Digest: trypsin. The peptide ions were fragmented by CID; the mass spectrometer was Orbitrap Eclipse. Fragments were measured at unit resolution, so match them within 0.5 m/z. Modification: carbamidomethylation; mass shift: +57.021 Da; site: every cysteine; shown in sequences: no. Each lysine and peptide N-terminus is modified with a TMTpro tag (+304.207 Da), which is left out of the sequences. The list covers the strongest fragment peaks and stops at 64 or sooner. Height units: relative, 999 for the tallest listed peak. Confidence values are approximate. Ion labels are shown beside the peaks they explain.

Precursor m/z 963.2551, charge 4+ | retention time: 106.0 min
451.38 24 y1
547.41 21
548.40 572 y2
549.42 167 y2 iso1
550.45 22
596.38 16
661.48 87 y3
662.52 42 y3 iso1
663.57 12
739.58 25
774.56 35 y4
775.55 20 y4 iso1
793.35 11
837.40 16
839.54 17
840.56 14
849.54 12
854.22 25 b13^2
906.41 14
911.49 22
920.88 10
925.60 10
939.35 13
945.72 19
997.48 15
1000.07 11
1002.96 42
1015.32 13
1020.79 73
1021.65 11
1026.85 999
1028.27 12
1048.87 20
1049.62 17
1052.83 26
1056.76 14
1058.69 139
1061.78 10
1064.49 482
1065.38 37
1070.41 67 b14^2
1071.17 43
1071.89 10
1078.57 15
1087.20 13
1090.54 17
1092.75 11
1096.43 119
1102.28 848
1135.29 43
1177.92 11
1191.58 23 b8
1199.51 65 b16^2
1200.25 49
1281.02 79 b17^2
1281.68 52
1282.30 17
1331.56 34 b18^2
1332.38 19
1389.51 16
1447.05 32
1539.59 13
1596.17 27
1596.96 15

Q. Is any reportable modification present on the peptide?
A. The answer is no.

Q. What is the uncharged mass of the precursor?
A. 3848.991 Da, the result of (m/z minus 1.00728) times 4.

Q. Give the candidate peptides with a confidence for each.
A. AADCDLQITNAQTKEEYTDDNALIPK
ID confidence: firm
Next best: nothing close

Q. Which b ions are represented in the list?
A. b8, b13, b14, b16, b17 and b18.

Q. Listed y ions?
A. y1, y2, y3 and y4.